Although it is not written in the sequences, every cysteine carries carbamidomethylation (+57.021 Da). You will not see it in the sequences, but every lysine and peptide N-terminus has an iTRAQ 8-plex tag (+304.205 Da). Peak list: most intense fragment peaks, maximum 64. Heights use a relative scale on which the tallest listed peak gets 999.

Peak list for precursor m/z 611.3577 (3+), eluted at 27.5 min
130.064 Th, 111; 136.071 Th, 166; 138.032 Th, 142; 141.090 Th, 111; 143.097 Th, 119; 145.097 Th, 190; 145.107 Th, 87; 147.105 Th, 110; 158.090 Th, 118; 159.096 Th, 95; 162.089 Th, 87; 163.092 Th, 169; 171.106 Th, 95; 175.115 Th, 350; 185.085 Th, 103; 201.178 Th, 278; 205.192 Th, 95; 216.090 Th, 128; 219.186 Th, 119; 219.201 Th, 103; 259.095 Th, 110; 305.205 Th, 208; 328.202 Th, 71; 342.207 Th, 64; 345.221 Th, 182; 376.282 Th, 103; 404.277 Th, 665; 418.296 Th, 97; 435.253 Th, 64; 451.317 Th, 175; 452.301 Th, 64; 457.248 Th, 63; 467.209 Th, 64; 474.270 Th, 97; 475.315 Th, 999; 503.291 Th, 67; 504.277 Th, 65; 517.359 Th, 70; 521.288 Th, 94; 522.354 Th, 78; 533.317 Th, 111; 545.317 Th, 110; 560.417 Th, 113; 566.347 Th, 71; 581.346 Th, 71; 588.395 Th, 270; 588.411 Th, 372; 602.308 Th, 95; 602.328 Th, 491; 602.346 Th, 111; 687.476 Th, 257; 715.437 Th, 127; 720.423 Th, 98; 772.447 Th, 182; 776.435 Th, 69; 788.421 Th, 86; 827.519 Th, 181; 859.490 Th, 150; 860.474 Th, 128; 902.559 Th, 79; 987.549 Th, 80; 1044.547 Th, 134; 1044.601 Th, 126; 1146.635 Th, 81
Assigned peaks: y1-NH3 at 158.09 | y1 at 175.12 | y3-NH3 at 328.20 | y3 at 345.22 | a1 at 376.28 | b1 at 404.28 | y4-NH3 at 457.25 | y4 at 474.27 | b2 at 475.32 | a3 at 560.42 | b3 at 588.40 | y6 at 602.33 | b4 at 687.48 | b6-H2O at 827.52 | b7 at 902.56 | y12 at 1044.55
Top hit: VAIVTGGASGIGAEAVR
Assignment confidence: high
Molecular formula: C72[13C]7H138N23[15N]O25 | Monoisotopic mass: 1831.0470 Da | Bond coverage: 10 of 16 | Protein: Short-chain dehydrogenase reductase 3b (Ahy_B06g080759, A0A444YIY0) | Residues: 10-26 | Taxon: Arachis hypogaea | Neutral mass: 1831.051 Da | Order not fixed by the main ion series: A8-I11, G12-A13, A15-V16

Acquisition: Sampled organism(s): Arachis hypogaea. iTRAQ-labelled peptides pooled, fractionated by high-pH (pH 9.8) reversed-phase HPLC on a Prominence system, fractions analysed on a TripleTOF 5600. Proteolysis was carried out with trypsin. The mass spectrometer was TripleTOF 5600.